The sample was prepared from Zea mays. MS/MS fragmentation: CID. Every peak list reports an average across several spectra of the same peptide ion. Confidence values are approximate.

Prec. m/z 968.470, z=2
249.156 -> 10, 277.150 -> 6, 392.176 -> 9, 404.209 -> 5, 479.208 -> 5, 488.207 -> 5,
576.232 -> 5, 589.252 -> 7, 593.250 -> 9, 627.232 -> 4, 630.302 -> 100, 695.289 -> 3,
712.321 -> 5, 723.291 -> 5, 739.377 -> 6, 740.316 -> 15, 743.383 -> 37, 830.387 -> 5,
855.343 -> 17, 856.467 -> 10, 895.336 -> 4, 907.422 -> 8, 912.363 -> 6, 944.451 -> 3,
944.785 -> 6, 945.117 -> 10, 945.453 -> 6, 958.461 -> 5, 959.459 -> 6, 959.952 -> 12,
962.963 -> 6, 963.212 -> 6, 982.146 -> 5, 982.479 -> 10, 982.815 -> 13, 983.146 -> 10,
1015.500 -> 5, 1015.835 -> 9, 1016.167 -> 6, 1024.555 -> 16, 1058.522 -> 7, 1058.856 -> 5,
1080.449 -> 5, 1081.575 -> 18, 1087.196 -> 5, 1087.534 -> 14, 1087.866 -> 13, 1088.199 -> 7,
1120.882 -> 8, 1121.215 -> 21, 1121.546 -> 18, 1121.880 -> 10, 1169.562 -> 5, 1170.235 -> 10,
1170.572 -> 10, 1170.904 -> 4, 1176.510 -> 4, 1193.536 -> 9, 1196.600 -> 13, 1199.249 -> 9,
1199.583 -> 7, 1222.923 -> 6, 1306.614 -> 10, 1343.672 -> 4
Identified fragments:
404.209  y4
630.302  y6
743.383  y7
856.467  y8
1024.555  y10
1081.575  y11
1196.600  y12
1343.672  y13
830.387  y16²⁺
277.150  b2
392.176  b3
479.208  b4
593.250  b5
740.316  b6
855.343  b7
912.363  b8
1080.449  b10
1193.536  b11
1306.614  b12
723.291  b6-NH3
895.336  b8-NH3
1176.510  b11-NH3
249.156  a2
712.321  a6
959.459  parent-H2O²⁺
959.952  parent-NH3²⁺
Candidates:
#1 YIDSNFDGPALLPEDAAK, very strong
Modifications: none
Chemical formula: C87H130N20O30
Matched intensity: 54%
Taxon: Zea mays
Residues whose order the peaks leave open: Y1-I2, P9-A10, P13-E14, D15-K18